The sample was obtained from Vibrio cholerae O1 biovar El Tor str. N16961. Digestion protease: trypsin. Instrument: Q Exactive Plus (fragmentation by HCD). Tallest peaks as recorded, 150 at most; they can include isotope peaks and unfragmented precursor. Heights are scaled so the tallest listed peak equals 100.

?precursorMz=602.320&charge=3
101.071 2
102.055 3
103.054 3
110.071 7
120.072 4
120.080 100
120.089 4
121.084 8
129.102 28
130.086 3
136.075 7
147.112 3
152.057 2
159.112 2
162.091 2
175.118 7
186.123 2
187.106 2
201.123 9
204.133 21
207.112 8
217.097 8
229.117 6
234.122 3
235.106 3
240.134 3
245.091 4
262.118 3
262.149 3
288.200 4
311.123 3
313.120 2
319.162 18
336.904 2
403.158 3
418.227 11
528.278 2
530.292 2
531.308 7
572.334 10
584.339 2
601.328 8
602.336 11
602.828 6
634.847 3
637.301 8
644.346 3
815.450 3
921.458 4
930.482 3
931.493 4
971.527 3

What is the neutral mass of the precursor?
1803.938 Da, i.e. (m/z − 1.00728) × 3.

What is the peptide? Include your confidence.
FNGTVEVKDGNLIVN[+0.9840]GK (99%)

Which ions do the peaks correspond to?
- imm. E, 102.055
- imm. F, 120.080
- imm. F 13C, 121.084
- y1-H2O, 129.102
- y1-NH3, 130.086
- y1, 147.112
- y2-H2O, 186.123
- y2-NH3, 187.106
- TV internal, 201.123
- y2, 204.133
- VE internal, 229.117
- a2, 234.122
- b2-NH3, 245.091
- b2, 262.118
- y3, 319.162
- b4-NH3, 403.158
- y4, 418.227
- y5, 531.308
- y12-H2O 2+, 634.847
- y8, 815.450
- y9, 930.482

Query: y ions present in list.
y1, y2, y3, y4, y5, y8 and y9.

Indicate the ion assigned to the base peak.
It is imm. F at m/z 120.080: the immonium ion of phenylalanine.